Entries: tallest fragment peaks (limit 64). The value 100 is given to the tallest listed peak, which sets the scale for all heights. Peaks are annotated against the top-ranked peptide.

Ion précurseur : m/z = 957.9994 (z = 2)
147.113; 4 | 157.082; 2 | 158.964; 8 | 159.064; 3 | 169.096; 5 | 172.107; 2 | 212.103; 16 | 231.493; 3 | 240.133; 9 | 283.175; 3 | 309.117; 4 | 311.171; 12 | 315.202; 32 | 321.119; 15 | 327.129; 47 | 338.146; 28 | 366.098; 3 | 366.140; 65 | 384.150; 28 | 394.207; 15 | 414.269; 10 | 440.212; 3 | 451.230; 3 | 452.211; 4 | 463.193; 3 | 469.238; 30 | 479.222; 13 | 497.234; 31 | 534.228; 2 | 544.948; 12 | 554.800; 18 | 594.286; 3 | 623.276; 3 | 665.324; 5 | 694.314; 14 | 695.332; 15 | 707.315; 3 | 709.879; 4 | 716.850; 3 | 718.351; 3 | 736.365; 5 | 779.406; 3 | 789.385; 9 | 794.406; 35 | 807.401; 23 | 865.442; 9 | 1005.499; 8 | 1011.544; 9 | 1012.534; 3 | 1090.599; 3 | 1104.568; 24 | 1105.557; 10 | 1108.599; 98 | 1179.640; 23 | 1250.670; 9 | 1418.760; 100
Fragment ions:
mz,ion
147.113,y1 +K
315.202,y3 +PA
414.269,y4 +V
1011.544,y10
1108.599,y11 +P
554.800,y11(2+)
1179.640,y12 +A
1250.670,y13 +A
1418.760,y15 +PA
709.879,y15(2+)
212.103,b3 +GPG
384.150,b5 +GD
497.234,b6 +I
594.286,b7 +P
665.324,b8 +A
736.365,b9 +A
807.401,b10 +A
366.140,b5-H2O
479.222,b6-H2O
718.351,b9-H2O
789.385,b10-H2O
469.238,a6
779.406,a10
169.096,internal-PA
240.133,internal-PAA
311.171,internal-PAAA
327.129,internal-PGGD
394.207,internal-PPAQ
440.212,internal-PGGDI
Potential peptides: {"GPGGDIPAAAPPAQTAEVPAK": 0.98}
Modified residues: none
Formula: C84H135N23O28
Calculated mass: 1913.9847 Da
Error: -0.2 ppm
Share of listed intensity explained: 74%
Cleavages seen: 11 of 20
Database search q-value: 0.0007
Protein match: Large ribosomal subunit protein eL19y (RPL19C, P49693)
Location: 184-204
Precursor neutral mass: 1913.984 Da

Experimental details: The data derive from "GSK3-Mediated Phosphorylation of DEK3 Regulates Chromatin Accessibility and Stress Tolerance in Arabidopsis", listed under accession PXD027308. Organism: Arabidopsis thaliana. Sample conditions: material: seedling nuclei; time: 10 days old; treatment: GFP immunoprecipitation; extract: anti-GFP pull-down of cross-linked nuclear extract. For digestion, trypsin was used. Fragmentation by HCD; spectra measured on Q Exactive.